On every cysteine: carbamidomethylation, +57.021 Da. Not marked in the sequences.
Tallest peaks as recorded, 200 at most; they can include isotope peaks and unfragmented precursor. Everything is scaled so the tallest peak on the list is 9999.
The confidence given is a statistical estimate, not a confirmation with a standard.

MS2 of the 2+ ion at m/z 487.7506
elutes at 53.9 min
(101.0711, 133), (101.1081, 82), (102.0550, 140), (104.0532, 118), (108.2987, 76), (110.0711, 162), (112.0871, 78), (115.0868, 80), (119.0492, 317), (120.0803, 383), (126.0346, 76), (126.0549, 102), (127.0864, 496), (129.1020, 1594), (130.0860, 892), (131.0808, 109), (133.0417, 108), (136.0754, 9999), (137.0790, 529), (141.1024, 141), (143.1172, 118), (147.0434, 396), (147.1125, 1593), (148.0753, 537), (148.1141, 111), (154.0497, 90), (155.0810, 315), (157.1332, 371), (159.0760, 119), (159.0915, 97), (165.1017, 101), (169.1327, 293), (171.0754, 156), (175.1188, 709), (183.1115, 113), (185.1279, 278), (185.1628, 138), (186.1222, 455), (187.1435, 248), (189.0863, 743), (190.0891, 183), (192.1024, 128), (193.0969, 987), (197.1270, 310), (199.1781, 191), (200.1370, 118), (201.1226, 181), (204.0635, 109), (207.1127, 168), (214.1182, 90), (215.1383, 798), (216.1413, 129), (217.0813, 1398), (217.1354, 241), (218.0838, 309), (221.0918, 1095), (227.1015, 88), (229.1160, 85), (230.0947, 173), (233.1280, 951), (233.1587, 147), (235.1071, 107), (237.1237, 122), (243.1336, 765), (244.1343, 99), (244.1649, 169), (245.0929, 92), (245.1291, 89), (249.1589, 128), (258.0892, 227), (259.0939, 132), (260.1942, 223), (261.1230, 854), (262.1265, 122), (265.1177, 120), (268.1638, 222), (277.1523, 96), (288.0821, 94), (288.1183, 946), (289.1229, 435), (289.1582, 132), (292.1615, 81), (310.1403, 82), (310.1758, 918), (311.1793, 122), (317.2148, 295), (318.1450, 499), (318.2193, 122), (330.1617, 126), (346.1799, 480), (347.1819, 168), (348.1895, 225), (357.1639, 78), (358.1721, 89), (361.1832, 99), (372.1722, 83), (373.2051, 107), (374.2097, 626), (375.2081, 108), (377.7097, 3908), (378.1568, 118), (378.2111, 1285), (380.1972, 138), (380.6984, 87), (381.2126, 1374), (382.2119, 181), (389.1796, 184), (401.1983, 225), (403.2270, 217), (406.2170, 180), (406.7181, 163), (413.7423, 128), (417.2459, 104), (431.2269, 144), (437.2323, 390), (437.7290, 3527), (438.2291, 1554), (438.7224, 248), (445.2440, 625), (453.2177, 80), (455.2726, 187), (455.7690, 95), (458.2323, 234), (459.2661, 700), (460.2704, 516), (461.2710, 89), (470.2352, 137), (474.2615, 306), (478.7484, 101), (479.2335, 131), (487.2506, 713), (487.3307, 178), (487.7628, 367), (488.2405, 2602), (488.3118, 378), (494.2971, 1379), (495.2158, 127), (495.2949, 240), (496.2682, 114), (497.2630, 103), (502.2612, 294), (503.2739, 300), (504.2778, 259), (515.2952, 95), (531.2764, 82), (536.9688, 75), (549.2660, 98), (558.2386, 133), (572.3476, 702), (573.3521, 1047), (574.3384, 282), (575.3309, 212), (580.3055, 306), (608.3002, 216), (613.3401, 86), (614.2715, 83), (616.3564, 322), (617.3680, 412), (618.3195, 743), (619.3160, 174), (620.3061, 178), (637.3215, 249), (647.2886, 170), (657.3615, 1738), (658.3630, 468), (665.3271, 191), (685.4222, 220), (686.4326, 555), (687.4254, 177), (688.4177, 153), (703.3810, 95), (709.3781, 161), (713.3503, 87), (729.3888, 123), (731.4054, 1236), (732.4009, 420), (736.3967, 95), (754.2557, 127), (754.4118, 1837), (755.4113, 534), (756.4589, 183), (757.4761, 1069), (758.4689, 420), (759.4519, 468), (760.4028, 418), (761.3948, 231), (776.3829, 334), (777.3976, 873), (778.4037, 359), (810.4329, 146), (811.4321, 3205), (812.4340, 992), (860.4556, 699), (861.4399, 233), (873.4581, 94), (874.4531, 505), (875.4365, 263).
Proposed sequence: YGPYIAYK (prob. 0.99)
Modified residues: none; Formula: C49H67N9O12; Theoretical neutral mass: 973.4909 Da; Error: -4.4 ppm; Backbone bonds with an ion: 7 of 7; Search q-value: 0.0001; Order taken from the database: none
Interpreted peaks:
Y immonium: 136.0754
y6 2+: 377.7097
y7: 811.4321
y6: 754.4118
y5: 657.3615
y1-H2O: 129.1020
y1: 147.1125
y4: 494.2971
y3: 381.2126
y6 2+ iso1: 378.2111
b2: 221.0918
y7 iso1: 812.4340
a2: 193.0969
internal-PY-CO: 233.1280
y2: 310.1758
y1-NH3: 130.0860
internal-PY: 261.1230
internal-PYI: 374.2097
internal-PYIA: 445.2440
y6 iso1: 755.4113
Y immonium iso1: 137.0790
b3: 318.1450
internal-GP-CO: 127.0864
y5 iso1: 658.3630
internal-IA-CO: 157.1332
internal-GP: 155.0810
internal-IA: 185.1279
internal-YIA: 348.1895
b6: 665.3271
y3 iso1: 382.2119
y7 2+: 406.2170
internal-AY-CO: 207.1127
y7 2+ iso1: 406.7181
internal-GPYI: 431.2269
parent-NH3 2+: 479.2335
internal-YI-CO: 249.1589
internal-PY iso1: 262.1265
y2 iso1: 311.1793
y1 iso1: 148.1141
internal-AY: 235.1071
parent-H2O 2+: 478.7484
internal-YI: 277.1523
K immonium: 101.1081

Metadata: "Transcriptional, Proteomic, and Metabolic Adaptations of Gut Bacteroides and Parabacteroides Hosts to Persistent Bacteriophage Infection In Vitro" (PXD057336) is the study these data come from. Pellets and lyophilized supernatants were lysed in SDS/TEAB, reduced with DTT, alkylated with IAA and trypsin-digested on S-Trap columns. 1D nanoLC-MS/MS ran on a 75 cm C18 column with a 140 min gradient on an Orbitrap Exploris 480, top-15 DDA. The protease used was trypsin. Instrument: Orbitrap Exploris 480 (fragmentation by HCD).